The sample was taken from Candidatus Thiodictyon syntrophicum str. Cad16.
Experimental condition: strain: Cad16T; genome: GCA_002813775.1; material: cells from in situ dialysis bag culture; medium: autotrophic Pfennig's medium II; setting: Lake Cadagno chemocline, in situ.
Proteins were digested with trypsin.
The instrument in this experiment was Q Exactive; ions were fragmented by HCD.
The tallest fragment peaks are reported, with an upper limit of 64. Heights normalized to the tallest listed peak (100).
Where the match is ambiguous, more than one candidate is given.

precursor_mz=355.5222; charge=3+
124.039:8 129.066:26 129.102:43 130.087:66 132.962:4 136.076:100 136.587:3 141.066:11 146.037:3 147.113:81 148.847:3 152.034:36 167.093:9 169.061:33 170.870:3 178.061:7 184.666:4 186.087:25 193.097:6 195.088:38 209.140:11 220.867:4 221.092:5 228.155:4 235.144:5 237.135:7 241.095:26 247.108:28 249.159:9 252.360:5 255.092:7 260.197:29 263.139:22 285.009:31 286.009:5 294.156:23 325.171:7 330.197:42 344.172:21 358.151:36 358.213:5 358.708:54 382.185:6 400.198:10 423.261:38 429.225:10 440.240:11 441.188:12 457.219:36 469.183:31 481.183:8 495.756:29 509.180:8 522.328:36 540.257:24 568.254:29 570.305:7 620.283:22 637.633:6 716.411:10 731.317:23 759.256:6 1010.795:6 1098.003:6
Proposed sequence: GQYGHVYIK
Confidence: 0.99
Modifications: none
Precursor mass error: -0.3 ppm
Share of listed intensity explained: 63%
Bonds covered: 7 of 8
From protein: Elongation factor G (fusA, A0A2K8UDK0)
Protein positions: 512-520
Organism: Candidatus Thiodictyon
Ions assigned:
124.039 8 none
129.066 26 none
129.102 43 y1-H2O
130.087 66 y1-NH3
132.962 4 none
136.076 100 Imm-Y
136.587 3 none
141.066 11 none
146.037 3 none
147.113 81 y1
148.847 3 none
152.034 36 none
167.093 9 int(GH-CO)
169.061 33 b2-NH3
170.870 3 none
178.061 7 none
184.666 4 none
186.087 25 b2
193.097 6 int(YG-CO)
195.088 38 int(GH)
209.140 11 int(HV-CO)
220.867 4 none
221.092 5 int(YG)
228.155 4 none
235.144 5 int(VY-CO)
237.135 7 int(HV)
241.095 26 none
247.108 28 none
249.159 9 none
252.360 5 none
255.092 7 none
260.197 29 y2
263.139 22 int(VY)
285.009 31 none
286.009 5 none
294.156 23 int(GHV)
325.171 7 none
330.197 42 y5^2
344.172 21 none
358.151 36 int(YGH)
358.213 5 none
358.708 54 y6^2
382.185 6 none
400.198 10 int(HVY)
423.261 38 y3
429.225 10 none
440.240 11 y7^2
441.188 12 none
457.219 36 int(YGHV)
469.183 31 none
481.183 8 none
495.756 29 y8-NH3^2
509.180 8 none
522.328 36 y4
540.257 24 none
568.254 29 none
570.305 7 none
620.283 22 none
637.633 6 none
716.411 10 y6
731.317 23 none
759.256 6 none
1010.795 6 none
1098.003 6 none